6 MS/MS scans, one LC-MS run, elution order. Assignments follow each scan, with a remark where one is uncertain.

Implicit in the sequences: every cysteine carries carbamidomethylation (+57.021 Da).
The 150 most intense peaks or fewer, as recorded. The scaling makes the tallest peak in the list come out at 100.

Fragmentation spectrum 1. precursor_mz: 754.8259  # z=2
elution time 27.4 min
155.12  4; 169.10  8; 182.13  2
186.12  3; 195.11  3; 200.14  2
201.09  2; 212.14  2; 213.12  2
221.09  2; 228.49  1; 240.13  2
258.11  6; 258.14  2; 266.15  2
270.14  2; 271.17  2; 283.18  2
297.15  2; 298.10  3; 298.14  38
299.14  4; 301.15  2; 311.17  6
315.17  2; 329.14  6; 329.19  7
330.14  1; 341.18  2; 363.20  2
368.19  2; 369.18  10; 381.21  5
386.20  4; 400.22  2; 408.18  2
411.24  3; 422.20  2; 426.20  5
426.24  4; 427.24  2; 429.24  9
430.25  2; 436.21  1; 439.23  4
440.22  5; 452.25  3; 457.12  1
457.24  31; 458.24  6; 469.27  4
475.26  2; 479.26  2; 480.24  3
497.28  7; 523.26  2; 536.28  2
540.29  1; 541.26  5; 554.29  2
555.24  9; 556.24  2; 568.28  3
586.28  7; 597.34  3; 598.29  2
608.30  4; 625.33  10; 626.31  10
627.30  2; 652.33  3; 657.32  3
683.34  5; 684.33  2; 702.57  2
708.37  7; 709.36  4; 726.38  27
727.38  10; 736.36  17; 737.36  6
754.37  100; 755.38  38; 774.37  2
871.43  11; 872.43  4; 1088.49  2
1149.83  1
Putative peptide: YGEAGCPPSDSVNR
Estimated confidence: 0.65
Not ruled out: other (0.35)
Peak annotations: 475.26: y4 | 774.37: y7 | 871.43: y8 | 436.21: y8^2 | 1088.49: y10 | 221.09: b2 | 872.43: y8 isotope

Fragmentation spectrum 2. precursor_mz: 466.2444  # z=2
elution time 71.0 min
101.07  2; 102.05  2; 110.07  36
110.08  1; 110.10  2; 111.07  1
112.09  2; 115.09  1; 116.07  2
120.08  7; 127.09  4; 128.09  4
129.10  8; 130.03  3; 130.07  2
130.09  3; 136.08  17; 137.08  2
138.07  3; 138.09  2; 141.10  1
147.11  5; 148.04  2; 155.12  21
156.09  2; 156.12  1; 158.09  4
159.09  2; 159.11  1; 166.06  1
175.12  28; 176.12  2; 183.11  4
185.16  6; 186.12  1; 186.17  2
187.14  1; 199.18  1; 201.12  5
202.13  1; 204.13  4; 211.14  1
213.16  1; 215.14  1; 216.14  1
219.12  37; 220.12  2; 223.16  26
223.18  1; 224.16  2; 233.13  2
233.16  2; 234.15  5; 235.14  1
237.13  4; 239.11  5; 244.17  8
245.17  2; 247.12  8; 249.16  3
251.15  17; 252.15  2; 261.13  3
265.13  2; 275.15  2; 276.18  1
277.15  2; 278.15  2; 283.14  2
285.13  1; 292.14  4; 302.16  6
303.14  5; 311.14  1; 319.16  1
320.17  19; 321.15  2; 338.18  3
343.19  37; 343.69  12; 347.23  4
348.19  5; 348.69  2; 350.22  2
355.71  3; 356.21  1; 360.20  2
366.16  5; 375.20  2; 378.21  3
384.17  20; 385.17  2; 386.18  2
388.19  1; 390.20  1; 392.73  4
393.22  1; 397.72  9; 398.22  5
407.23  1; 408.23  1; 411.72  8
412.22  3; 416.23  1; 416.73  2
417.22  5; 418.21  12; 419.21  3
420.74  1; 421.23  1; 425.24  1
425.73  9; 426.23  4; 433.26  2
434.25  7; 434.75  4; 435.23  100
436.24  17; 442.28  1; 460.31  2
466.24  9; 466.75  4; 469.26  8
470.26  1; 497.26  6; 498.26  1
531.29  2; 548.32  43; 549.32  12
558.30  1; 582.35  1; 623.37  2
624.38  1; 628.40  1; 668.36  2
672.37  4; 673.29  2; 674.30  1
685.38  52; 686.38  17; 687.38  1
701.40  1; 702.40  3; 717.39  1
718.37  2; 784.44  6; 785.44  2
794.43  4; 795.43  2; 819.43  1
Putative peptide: not identified

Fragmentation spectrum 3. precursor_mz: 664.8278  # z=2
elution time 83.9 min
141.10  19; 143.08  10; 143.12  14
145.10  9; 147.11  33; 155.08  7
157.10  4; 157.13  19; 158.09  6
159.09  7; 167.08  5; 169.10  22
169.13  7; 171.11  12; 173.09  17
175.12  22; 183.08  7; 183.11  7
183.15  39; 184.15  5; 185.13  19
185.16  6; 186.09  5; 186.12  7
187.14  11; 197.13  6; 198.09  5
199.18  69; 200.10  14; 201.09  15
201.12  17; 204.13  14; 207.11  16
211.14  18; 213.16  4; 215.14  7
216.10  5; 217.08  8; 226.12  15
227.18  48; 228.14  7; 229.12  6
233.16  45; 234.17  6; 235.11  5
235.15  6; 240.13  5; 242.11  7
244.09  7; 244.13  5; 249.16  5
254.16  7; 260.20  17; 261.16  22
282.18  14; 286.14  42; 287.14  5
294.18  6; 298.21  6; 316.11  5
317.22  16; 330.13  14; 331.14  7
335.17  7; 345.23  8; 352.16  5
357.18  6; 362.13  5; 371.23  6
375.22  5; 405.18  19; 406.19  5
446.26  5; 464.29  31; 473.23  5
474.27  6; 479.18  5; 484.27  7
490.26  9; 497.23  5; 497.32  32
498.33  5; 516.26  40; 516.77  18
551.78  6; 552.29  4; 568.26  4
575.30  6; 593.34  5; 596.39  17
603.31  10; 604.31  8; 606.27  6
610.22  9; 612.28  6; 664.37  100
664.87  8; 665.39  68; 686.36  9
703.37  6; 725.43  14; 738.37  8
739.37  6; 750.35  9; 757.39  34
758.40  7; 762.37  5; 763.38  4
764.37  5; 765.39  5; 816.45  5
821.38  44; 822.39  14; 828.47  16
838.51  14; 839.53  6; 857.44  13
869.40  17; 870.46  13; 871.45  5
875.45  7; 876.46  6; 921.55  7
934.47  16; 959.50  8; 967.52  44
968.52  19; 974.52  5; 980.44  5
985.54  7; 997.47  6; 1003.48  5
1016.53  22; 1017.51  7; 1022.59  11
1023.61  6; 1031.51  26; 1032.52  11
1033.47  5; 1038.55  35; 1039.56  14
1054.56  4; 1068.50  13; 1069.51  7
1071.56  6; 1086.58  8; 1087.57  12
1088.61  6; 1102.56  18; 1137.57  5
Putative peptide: LFAQMYEADIK
Estimated confidence: 0.80
Not ruled out: other (0.20)
Peak annotations: 147.11: y1 | 260.20: y2 | 375.22: y3 | 446.26: y4 | 575.30: y5 | 738.37: y6 | 869.40: y7 | 997.47: y8 | 1068.50: y9 | 261.16: b2 | 980.44: y8-17 | 233.16: a2 | 234.17: a2 isotope | 739.37: y6 isotope | 1069.51: y9 isotope
Looks chimeric with: LIAPIAM(+15.99)EEGLR, charge 2, m/z 664.87; its peaks: 175.12: y1 | 227.18: b2 | 298.21: b3 | 345.23: y3 | 474.27: y4 | 603.31: y5 | 821.38: y7 | 934.47: y8 | 1102.56: y10

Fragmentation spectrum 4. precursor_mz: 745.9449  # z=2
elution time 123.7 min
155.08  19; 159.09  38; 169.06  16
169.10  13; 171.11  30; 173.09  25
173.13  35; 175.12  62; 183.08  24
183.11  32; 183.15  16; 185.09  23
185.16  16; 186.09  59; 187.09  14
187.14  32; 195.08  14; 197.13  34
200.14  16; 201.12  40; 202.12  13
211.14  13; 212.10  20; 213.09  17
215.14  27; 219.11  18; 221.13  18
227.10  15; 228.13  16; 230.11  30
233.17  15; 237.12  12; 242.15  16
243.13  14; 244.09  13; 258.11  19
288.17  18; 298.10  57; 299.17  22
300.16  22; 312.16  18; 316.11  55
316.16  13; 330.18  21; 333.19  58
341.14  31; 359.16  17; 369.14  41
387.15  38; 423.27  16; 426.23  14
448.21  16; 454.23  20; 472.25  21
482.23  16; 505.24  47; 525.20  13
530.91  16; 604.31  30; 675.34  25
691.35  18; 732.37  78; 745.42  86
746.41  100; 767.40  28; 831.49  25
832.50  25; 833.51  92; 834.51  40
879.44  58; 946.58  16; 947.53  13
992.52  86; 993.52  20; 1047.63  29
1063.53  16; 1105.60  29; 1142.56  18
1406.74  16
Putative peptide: LTTQTLPVLTYLK
Estimated confidence: 0.75
Not ruled out: other (0.25)
Peak annotations: 423.27: y3 | 833.51: y7 | 946.58: y8 | 1047.63: y9 | 215.14: b2 | 197.13: b2-18 | 426.23: b4-18 | 187.14: a2

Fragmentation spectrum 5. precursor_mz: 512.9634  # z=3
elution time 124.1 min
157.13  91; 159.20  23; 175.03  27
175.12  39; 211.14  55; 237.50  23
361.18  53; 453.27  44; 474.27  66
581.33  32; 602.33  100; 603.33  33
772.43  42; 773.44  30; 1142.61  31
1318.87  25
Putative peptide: ALPLLEQAVQLGER
Estimated confidence: 0.90
PTMs: none | Theoretical neutral mass: 1535.8671 Da | Error: +0.8 ppm
Peak annotations: 175.12: y1 | 361.18: y3 | 474.27: y4 | 602.33: y5 | 772.43: y7 | 1142.61: y10 | 157.13: a2 | 211.14: internal LP | 581.33: internal PLLEQ | 603.33: y5 isotope | 773.44: y7 isotope

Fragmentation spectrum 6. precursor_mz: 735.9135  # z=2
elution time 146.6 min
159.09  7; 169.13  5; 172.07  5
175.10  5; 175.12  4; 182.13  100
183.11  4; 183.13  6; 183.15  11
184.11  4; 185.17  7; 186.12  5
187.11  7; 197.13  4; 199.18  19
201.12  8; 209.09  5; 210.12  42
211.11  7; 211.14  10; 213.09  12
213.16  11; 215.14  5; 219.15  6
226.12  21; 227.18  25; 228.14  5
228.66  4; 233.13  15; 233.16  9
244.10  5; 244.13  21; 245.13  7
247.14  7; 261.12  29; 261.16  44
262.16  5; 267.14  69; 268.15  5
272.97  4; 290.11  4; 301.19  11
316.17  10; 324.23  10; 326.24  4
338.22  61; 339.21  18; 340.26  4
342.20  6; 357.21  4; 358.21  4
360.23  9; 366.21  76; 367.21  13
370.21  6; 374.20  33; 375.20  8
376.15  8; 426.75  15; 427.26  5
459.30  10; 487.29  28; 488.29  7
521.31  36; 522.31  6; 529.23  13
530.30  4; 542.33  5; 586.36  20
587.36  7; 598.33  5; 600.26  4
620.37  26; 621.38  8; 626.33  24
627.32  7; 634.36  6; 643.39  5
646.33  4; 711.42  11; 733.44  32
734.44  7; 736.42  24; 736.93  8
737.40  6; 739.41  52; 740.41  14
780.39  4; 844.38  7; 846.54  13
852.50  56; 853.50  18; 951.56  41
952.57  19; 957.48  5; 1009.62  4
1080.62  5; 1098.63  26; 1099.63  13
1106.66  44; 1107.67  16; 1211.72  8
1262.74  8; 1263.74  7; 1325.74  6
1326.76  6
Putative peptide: no confident match

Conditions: Sample organism: Cupriavidus metallidurans CH34. Sample details: medium: Tris-buffered mineral salt medium with sodium gluconate. Proteolytic enzyme: trypsin. Precursors were fragmented using HCD; instrument: Orbitrap Exploris 480.